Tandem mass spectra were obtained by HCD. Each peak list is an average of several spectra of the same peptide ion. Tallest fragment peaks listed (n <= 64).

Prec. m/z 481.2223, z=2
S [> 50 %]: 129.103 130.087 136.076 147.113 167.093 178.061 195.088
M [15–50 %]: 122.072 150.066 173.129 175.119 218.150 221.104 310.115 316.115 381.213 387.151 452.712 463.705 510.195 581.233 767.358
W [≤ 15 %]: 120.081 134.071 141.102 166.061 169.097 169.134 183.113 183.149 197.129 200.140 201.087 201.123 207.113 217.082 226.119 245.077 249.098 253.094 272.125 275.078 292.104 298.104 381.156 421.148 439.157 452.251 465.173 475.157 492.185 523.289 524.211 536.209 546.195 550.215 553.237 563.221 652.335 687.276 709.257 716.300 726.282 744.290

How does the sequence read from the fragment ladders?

The precursor sits at m/z 481.2223 with charge 2+, so the neutral mass is 960.430 Da.

Take water plus a proton (19.018) as the start and read the y series from the C-terminus:
y1 147.113: +128.095 = K
y2 218.150: +71.037 = A
y3 381.213: +163.063 = Y
y4 452.251: +71.038 = A
y5 523.289: +71.038 = A
y6 652.335: +129.046 = E
y7 767.358: +115.023 = D
Intact peptide (MH+) less the final y ion: 194.08 = a gap consistent with G + H

Beginning at a proton (1.007), read the b ions from the N-terminus:
b2 195.088: +194.081 = a gap consistent with G + H
b3 310.115: +115.027 = D
b4 439.157: +129.042 = E
b5 510.195: +71.038 = A
b6 581.233: +71.038 = A
b7 744.290: +163.057 = Y
From the last b ion to the whole peptide (MH+, less water): 199.14 = a gap consistent with A + K

Putting the steps together: [194.081 Da]DEAAYAK. This is not a full sequence.

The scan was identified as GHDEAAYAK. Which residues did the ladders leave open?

194.081 = GH (calculated 194.080)
Total: 960.430 Da calculated, 960.430 Da from the precursor.

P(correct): 99%
Interpreted peaks: 129.10 [y1-H2O+] | 130.09 [y1-NH3+] | 136.08 [imm(Y)] | 147.11 [y1+] | 167.09 [a2+] | 195.09 [b2+] | 200.14 [y2-H2O+] | 201.09 [internal EA] | 201.12 [y2-NH3+] | 217.08 [internal DE-CO] | 218.15 [y2+] | 245.08 [internal DE] | 253.09 [internal HD] | 272.13 [internal EAA] | 292.10 [b3-H2O+] | 298.10 [internal DEA-H2O] | 310.12 [b3+] | 316.12 [internal DEA] | 381.21 [y3+] | 387.15 [internal DEAA] | 421.15 [b4-H2O+] | 439.16 [b4+] | 452.25 [y4+] | 452.71 [y8++] | 492.19 [b5-H2O+] | 510.20 [b5+] | 523.29 [y5+] | 553.24 [a6+] | 563.22 [b6-H2O+] | 581.23 [b6+] | 652.34 [y6+] | 716.30 [a7+] | 726.28 [b7-H2O+] | 744.29 [b7+] | 767.36 [y7+]